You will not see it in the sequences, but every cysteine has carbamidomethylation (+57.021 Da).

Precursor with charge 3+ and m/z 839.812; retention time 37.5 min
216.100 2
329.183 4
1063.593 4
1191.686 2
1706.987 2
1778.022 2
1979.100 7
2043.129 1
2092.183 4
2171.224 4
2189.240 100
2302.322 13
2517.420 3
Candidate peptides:
1. TNIPINSATTLTVKPGLSNPHTIK, probability 90%
Modified residues: none; Formula: C111H189N31O35; Monoisotopic mass: 2516.3962 Da; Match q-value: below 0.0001; Observed mass: 2516.414 Da
Interpreted peaks: {"1063.593": "y10", "1191.686": "y11", "1706.987": "y16", "1778.022": "y17", "1979.100": "y19", "2092.183": "y20", "2189.240": "y21", "2302.322": "y22", "216.100": "b2", "329.183": "b3", "2171.224": "y21-H2O", "2517.420": "p"}

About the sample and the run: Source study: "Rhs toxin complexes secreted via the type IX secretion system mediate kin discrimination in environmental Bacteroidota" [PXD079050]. Sampled organism(s): Chryseobacterium nematophagum. Recorded for this sample: material: culture supernatant (secreted proteins); genotype: wild type; time: overnight culture; extract: TCA precipitation. The enzyme used for digestion was trypsin. The peptides were measured on timsTOF HT.